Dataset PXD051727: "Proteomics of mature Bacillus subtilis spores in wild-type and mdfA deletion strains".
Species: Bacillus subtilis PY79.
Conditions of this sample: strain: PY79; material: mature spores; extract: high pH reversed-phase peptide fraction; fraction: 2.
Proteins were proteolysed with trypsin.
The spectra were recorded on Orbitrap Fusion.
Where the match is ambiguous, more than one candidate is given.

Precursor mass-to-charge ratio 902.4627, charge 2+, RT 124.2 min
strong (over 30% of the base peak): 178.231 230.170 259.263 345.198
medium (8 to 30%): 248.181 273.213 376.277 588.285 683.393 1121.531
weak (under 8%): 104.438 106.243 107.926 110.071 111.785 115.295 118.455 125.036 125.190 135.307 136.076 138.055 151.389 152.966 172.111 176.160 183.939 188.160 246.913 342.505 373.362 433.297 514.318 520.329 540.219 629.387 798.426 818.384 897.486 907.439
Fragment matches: 136.076 [Y immonium]; 230.170 [tag ion]; 345.198 [b1]; 376.277 [y1]; 433.297 [y2]; 520.329 [y3]; 588.285 [b4]; 683.393 [y4]; 798.426 [y5]; 818.384 [b6-H2O]; 897.486 [y6]; 907.439 [b7]; 1121.531 [b9]
Rank 1: [+229.1629]-N[+0.9840]AGDFTAVDYSGK[+229.1629] (99%)
PTMs: a TMT 6/10/11-plex tag on the N-terminus, deamidation on N1 and a TMT 6/10/11-plex tag on K13
Monoisotopic mass: 1802.9092 Da
Bond coverage: 8 of 12
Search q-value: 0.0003
Protein: Transketolase (tkt, P45694)
Position in protein: 391-403
Organism: Bacillus subtilis
Measured neutral mass: 1802.911 Da
Order taken from the database: A2-D4, F5-A7